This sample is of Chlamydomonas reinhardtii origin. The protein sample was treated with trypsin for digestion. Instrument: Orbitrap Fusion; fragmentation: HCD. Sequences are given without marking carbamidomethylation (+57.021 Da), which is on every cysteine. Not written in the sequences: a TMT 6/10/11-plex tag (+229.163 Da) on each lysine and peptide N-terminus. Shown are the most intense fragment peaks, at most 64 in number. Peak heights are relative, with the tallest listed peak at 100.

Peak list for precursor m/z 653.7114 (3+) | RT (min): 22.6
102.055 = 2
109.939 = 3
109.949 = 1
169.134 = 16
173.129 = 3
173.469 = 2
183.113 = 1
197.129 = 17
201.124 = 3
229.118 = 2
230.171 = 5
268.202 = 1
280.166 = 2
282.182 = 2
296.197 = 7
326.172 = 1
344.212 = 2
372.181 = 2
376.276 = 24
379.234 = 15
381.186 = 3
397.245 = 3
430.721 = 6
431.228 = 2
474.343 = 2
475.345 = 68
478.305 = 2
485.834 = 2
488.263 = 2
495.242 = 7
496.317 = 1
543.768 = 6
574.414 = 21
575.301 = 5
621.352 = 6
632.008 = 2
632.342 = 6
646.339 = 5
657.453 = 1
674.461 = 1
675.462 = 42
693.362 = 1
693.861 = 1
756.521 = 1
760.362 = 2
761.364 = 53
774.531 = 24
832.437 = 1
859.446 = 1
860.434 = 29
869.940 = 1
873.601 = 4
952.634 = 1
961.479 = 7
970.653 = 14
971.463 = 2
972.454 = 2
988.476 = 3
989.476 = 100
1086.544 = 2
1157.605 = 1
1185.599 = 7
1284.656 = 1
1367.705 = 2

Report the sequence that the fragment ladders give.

The precursor ion (m/z 653.7114, charge 3+) has a neutral mass of 1958.112 Da.

Beginning at water plus a proton (19.018), read the y ions from the C-terminus:
y1 376.276: +357.258 = K(+229.16)
y2 475.345: +99.069 = V
y3 574.414: +99.069 = V
y4 675.462: +101.048 = T
y5 774.531: +99.069 = V
y6 873.601: +99.070 = V
y7 970.653: +97.052 = P
From the last y ion up to MH+: 988.47 = a gap (residues unknown)

b series from the N-terminal end, starting value H+ (1.007):
b1 344.212: +343.205 = N with the terminal +229.16
b3 488.263: +144.051 = possibly G + S (order not shown)
b4 575.301: +87.038 = S
b5 646.339: +71.038 = A
b6 761.364: +115.025 = D
b7 860.434: +99.070 = V
b8 989.476: +129.042 = E
b10 1185.599: +196.123 = possibly P + V (order not shown)
b11 1284.656: +99.057 = V

Combined: N<gap 144.051>SADVEPVVTVVK. These steps give only the mass of each gap.

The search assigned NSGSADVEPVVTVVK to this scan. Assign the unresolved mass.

SG weighs 144.053, for the gap of 144.051.
Its calculated mass is 1958.109 Da, and the precursor gives 1958.112.

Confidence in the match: very strong
Fragment matches:
  102.055 imm. E
  169.134 PV-CO internal
  173.129 VT-CO internal
  183.113 VT-H2O internal
  197.129 PV internal
  201.124 VT internal
  229.118 VE internal
  230.171 whole tag
  296.197 PVV internal
  326.172 VEP internal
  344.212 b1
  376.276 y1
  397.245 PVVT internal
  475.345 y2
  485.834 y7^2
  488.263 b3
  496.317 PVVTV internal
  574.414 y3
  575.301 b4
  646.339 b5
  657.453 y4-H2O
  675.462 y4
  756.521 y5-H2O
  761.364 b6
  774.531 y5
  832.437 a7
  860.434 b7
  873.601 y6
  952.634 y7-H2O
  961.479 a8
  970.653 y7
  971.463 b8-H2O
  972.454 b8-NH3
  989.476 b8
  1157.605 a10
  1185.599 b10
  1284.656 b11
  1367.705 b12-H2O